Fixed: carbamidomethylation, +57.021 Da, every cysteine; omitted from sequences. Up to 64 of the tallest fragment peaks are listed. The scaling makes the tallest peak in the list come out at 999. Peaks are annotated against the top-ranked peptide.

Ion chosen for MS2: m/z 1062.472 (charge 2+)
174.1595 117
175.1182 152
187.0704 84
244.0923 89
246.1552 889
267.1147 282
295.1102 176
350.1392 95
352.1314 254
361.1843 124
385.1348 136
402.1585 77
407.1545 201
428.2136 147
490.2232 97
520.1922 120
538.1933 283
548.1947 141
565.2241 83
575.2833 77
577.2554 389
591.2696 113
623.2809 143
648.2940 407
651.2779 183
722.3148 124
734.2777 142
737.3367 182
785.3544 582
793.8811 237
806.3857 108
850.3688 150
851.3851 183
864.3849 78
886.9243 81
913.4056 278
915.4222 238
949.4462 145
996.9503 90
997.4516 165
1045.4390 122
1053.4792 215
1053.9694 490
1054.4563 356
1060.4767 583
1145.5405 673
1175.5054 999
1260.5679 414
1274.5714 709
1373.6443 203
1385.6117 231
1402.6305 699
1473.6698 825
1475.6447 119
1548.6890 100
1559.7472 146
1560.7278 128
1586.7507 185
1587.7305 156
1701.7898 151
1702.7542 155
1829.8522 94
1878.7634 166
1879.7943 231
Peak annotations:
ion	m/z
y1 +R	175.1182
y2 +A	246.1552
y3 +D	361.1843
y4 +E	490.2232
y5 +S	577.2554
y6 +A	648.2940
y7 +H	785.3544
y8 +Q	913.4056
y9 +F	1060.4767
y10 +D	1175.5054
y11 +V	1274.5714
y12 +Q	1402.6305
y13 +A	1473.6698
y13(2+)	737.3367
y14 +L	1586.7507
y14(2+)	793.8811
y15 +D	1701.7898
y15(2+)	851.3851
y17 +GA	1829.8522
y17(2+)	915.4222
y18(2+) +Y	996.9503
b2 +MY	295.1102
b3 +G	352.1314
b5 +AD	538.1933
b6 +L	651.2779
b7 +A	722.3148
b8 +Q	850.3688
b9 +V	949.4462
y12-17	1385.6117
a2	267.1147
a6	623.2809
precursor-18(2+)	1053.4792
precursor-17(2+)	1053.9694
AD internal	187.0704
GAD internal	244.0923
YGAD internal	407.1545
DLAQ internal	428.2136
y18(2+) iso1	997.4516
Putative peptide: MYGADLAQVDFQHASEDAR
Reliability: 99%
Next best: none
Theoretical neutral mass: 2122.9378 Da
Bond coverage: 18 of 18
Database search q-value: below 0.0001
Protein match: Leukocyte elastase inhibitor (Serpinb1, G3GWX6)
Protein positions: 111-129
Organism: Cricetulus griseus
Order not fixed by the main ion series: none

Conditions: The analysed material came from Cricetulus griseus. The sample: strain: CHO-K1 (monoclonal antibody producing); material: cells; medium: SFM-II; treatment: 37 °C (no shift). Proteins were subjected to digestion with trypsin. The instrument was Orbitrap Eclipse, and the fragmentation method was HCD.